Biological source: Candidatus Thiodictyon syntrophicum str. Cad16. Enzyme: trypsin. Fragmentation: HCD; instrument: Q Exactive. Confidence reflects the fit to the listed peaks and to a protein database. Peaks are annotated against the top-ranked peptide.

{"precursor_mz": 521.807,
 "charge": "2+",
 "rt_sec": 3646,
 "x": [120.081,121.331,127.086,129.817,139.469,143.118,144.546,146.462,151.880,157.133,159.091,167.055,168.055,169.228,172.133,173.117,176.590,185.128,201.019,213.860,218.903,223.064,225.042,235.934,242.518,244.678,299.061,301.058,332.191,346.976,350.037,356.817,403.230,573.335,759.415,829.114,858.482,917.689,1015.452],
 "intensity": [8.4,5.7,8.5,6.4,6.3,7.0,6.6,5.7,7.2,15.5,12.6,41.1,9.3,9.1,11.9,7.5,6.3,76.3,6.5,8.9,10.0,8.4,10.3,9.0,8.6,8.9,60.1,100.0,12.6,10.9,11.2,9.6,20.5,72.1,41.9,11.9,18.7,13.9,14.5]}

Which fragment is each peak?
332.191: y_4
403.230: y_5 +A
573.335: y_7 +GL
759.415: y_8 +W
858.482: y_9 +V
185.128: b_2 +IA
157.133: a_2
159.091: imm(W)

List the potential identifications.
IAVWGLAGAGK (99%)

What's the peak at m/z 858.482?
The peak at m/z 858.482 belongs to y_9, i.e. the last 9 residues (VWGLAGAGK), charge 1+.